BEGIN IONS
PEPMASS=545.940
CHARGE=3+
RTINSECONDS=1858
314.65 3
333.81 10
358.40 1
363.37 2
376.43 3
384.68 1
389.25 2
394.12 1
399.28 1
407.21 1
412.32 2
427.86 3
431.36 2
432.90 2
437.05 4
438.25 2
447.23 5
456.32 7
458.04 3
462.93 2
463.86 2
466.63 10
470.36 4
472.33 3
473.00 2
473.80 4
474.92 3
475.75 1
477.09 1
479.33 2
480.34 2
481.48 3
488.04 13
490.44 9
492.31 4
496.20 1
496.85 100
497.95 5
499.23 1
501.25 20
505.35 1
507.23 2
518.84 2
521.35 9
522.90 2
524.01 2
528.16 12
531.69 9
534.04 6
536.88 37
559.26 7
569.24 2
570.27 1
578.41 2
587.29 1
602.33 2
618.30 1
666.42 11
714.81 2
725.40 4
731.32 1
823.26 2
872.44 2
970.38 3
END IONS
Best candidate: (tmt)-FVT(ph)PSEPVAHSR
Reliability: 85%
Not ruled out: (tmt)-FVTPS(ph)EPVAHSR (5%)
Localization is not certain.
Modified residues: a TMT 6/10/11-plex tag on the N-terminus and phosphorylation on T3
Formula: C67[13C]4H112N18[15N]O23P
Intensity explained: 15%
Bonds covered: 4 of 11
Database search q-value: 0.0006
Protein match: Insulin receptor substrate 4 (IRS4, O14654)
Taxon: Homo sapiens
Annotated peaks (best match):
666.42: y6
333.81: y6^2+
531.69: y10-H3PO4^2+
490.44: y9^2+
559.26: b3-H3PO4
470.36: y4
970.38: b6
569.24: y5
872.44: b6-H3PO4

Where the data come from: Organism: Homo sapiens. Conditions of this sample: strain: HEK293T; material: cells; extract: phosphopeptide enrichment (Fe-NTA); fraction: 4. The protein sample was treated with trypsin for digestion. MS instrument: Orbitrap Fusion Lumos | fragmentation: CID. Fragments were measured at unit resolution, so match them within 0.5 m/z.